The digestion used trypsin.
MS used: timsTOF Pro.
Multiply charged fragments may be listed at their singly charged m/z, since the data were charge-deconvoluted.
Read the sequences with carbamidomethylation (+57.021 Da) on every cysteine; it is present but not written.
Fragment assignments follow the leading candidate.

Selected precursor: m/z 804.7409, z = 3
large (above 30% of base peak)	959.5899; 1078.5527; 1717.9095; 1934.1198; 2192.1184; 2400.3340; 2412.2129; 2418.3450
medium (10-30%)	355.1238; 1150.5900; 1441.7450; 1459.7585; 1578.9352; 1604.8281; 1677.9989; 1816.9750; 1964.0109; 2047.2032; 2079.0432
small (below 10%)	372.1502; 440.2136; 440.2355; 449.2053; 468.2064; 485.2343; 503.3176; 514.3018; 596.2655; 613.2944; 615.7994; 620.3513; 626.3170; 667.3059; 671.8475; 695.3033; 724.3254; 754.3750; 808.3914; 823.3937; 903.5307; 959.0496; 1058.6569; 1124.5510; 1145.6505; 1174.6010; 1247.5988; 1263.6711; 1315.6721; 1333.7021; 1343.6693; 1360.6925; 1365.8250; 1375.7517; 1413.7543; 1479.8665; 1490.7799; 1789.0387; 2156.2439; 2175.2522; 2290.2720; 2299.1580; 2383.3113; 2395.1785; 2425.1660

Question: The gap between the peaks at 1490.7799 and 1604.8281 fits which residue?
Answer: The step is 114.0482; asparagine (N) has residue mass 114.0429 and matches it.

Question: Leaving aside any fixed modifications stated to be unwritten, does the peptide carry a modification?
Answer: Yes, it bears oxidation on M5.

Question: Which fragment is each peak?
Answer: y4+ (440.2355); y5+ (626.3170); y6+ (754.3750); y9+ (1078.5527); y12+ (1375.7517); y13+ (1490.7799); y14+ (1604.8281); y15+ (1717.9095); y16+ (1816.9750); y17+ (1964.0109); y18+ (2079.0432); y19+ (2192.1184); b4+ (449.2053); b6+ (695.3033); b7+ (808.3914); a6+ (667.3059); p+ (2412.2129)

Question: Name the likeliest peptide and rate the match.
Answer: GYLDM[Oxidation]VINDILAPNLQWHAGR
Estimated probability: 0.99
Not ruled out: none

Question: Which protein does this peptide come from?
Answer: Dynein axonemal assembly factor 5 (Dnaaf5, B9EJR8), residues 646 to 666.

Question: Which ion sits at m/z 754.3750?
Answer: Peak at m/z 754.3750, assigned y6+: the last 6 residues (QWHAGR), charge 1+.

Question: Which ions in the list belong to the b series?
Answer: b4, b6 and b7.